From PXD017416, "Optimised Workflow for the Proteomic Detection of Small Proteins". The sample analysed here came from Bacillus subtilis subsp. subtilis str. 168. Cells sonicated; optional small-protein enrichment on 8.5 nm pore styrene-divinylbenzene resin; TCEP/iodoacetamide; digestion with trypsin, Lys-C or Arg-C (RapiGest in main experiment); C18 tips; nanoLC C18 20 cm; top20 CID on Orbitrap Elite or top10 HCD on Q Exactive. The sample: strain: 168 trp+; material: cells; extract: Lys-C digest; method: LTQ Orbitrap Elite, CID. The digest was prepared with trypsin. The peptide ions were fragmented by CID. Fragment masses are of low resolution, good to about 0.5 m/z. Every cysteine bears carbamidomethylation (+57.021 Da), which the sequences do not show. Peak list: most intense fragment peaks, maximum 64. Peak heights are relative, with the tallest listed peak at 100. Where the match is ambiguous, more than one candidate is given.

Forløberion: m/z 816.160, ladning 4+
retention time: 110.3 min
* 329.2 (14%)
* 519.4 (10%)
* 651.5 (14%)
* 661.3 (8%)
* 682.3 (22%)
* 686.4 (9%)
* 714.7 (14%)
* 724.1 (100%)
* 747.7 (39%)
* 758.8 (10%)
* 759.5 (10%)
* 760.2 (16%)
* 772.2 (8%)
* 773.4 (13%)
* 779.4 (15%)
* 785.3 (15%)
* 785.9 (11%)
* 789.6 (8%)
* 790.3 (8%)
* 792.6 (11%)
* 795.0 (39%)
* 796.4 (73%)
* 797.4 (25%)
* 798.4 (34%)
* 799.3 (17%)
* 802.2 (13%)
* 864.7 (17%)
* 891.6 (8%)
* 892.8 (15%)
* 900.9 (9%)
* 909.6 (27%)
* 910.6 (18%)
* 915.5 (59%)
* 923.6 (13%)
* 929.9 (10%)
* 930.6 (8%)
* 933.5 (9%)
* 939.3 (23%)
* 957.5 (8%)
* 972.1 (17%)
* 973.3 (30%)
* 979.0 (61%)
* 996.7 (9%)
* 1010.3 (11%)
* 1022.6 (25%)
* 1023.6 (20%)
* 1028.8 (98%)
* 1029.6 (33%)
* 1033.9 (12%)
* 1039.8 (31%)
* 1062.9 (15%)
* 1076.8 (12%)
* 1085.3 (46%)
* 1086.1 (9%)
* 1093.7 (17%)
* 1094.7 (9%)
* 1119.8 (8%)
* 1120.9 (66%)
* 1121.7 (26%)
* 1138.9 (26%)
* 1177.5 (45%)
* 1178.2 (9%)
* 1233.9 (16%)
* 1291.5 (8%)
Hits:
1) [Carbamyl]-DGIPGRVATVEYDPNRSANIALINYADGEK (0.35)
2) another sequence or form (0.65)
Neutral mass: 3260.611 Da
Annotation: 519.4 -> y5 | 682.3 -> y6 +Y | 796.4 -> y7 +N | 909.6 -> y8 +I | 1022.6 -> y9 +L | 1093.7 -> y10 +A | 923.6 -> y17^2 | 1062.9 -> y19^2 +YD | 329.2 -> b3 +[Carbamyl]-DGI | 651.5 -> b12^2 | 892.8 -> b16^2 | 1028.8 -> b19^2 +SAN | 686.4 -> b19^3 | 1085.3 -> b20^2 +I | 724.1 -> b20^3 | 1120.9 -> b21^2 +A | 747.7 -> b21^3 | 1177.5 -> b22^2 +L | 1233.9 -> b23^2 +I | 915.5 -> b25^3 +NY | 891.6 -> y8-18 | 797.4 -> y7 isotope | 1023.6 -> y9 isotope | 1094.7 -> y10 isotope